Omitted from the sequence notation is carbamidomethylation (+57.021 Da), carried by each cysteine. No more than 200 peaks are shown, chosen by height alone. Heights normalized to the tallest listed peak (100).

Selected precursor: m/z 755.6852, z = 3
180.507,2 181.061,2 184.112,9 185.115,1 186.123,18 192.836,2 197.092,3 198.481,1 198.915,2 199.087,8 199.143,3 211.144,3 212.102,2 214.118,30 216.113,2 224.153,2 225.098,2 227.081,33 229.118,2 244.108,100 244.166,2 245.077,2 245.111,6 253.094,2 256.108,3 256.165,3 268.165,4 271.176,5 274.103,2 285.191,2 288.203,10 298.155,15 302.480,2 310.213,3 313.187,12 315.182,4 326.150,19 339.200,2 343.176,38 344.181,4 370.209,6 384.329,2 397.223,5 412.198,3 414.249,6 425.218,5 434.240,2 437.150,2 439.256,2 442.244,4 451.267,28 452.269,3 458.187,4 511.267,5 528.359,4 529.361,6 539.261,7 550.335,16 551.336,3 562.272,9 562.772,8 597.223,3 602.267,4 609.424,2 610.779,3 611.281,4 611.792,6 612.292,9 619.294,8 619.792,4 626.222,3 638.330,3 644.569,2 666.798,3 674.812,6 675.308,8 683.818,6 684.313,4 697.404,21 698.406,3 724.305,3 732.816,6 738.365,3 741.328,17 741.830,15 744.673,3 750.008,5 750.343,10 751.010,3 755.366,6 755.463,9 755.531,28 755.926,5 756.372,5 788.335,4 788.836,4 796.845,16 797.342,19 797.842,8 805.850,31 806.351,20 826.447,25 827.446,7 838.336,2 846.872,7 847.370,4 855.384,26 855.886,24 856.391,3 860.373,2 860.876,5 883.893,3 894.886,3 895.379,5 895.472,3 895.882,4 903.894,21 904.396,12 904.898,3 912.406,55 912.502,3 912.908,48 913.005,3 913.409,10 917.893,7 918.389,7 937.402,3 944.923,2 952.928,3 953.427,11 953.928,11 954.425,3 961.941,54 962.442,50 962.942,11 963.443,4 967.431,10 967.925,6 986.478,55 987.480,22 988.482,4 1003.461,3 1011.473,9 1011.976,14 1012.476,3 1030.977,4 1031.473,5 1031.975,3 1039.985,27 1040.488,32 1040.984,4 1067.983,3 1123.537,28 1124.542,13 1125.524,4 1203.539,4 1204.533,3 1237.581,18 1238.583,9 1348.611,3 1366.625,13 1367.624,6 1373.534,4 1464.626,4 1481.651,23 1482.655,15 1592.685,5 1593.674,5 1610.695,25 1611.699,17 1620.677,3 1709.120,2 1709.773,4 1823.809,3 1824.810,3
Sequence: WGVVNVEDENHCEFVYLR
Reliability: 99%
Runners-up: none close
Mods: only the fixed ones; Elemental formula: C101H145N27O31S; Theoretical neutral mass: 2264.0321 Da; Error: +0.8 ppm; Cleavages seen: 16 of 17; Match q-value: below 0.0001; Source protein: Putative GTP binding protein (CTHT_0001700, G0RZ49); Protein's organism: Chaetomium thermophilum; Precursor neutral mass: 2264.034 Da; Order taken from the database: L17-R18
Fragment assignments: 288.203 is y2, 451.267 is y3, 550.335 is y4, 697.404 is y5, 826.447 is y6, 986.478 is y7, 1123.537 is y8, 562.272 is y8 2+, 1237.581 is y9, 619.294 is y9 2+, 1366.625 is y10, 683.818 is y10 2+, 1481.651 is y11, 741.328 is y11 2+, 1610.695 is y12, 805.850 is y12 2+, 1709.773 is y13, 855.384 is y13 2+, 1823.809 is y14, 912.406 is y14 2+, 961.941 is y15 2+, 1011.473 is y16 2+, 1039.985 is y17 2+, 244.108 is b2, 343.176 is b3, 442.244 is b4, 271.176 is y2-NH3, 434.240 is y3-NH3, 610.779 is y9-NH3 2+, 1348.611 is y10-H2O, 674.812 is y10-H2O 2+, 675.308 is y10-NH3 2+, 1464.626 is y11-NH3, 732.816 is y11-NH3 2+, 1592.685 is y12-H2O, 796.845 is y12-H2O 2+, 797.342 is y12-NH3 2+, 846.872 is y13-NH3 2+, 903.894 is y14-NH3 2+, 952.928 is y15-H2O 2+, 953.427 is y15-NH3 2+, 1030.977 is y17-H2O 2+, 539.261 is b5-NH3, 638.330 is b6-NH3, 216.113 is a2, 315.182 is a3, 414.249 is a4, 750.008 is parent-NH3 3+, 186.123 is int(VN-CO), 199.143 is int(VV), 214.118 is int(VN), 229.118 is int(VE), 245.077 is int(ED), 256.165 is int(GVV), 313.187 is int(VVN), 370.209 is int(GVVN), 437.150 is int(CEF), 458.187 is int(NVED), 245.111 is b2 13C, 344.181 is b3 13C, 452.269 is y3 13C, 551.336 is y4 13C, 562.772 is y8 2+ 13C, 611.281 is y9-NH3 2+ 13C, 619.792 is y9 2+ 13C, 684.313 is y10 2+ 13C, 698.406 is y5 13C, 741.830 is y11 2+ 13C, 750.343 is parent-NH3 3+ 13C, 797.842 is y12-NH3 2+ 13C, 806.351 is y12 2+ 13C, 827.446 is y6 13C, 847.370 is y13-NH3 2+ 13C, 855.886 is y13 2+ 13C, 856.391 is y13 2+ 13C2, 904.396 is y14-NH3 2+ 13C, 904.898 is y14-NH3 2+ 13C2, 912.908 is y14 2+ 13C, 913.409 is y14 2+ 13C2, 953.928 is y15-NH3 2+ 13C, 954.425 is y15-NH3 2+ 13C2, 962.442 is y15 2+ 13C, 962.942 is y15 2+ 13C2, 963.443 is y15 2+ 13C3, 987.480 is y7 13C, 988.482 is y7 13C2, 1011.976 is y16 2+ 13C, 1012.476 is y16 2+ 13C2, 1031.473 is y17-H2O 2+ 13C, 1031.975 is y17-H2O 2+ 13C2, 1040.488 is y17 2+ 13C, 1040.984 is y17 2+ 13C2, 1124.542 is y8 13C, 1238.583 is y9 13C, 1367.624 is y10 13C, 1482.655 is y11 13C, 1611.699 is y12 13C, 1824.810 is y14 13C

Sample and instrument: Sample from Thermochaetoides thermophila. The digestion used trypsin. Fragment spectra were generated by HCD and measured on Orbitrap Fusion Lumos.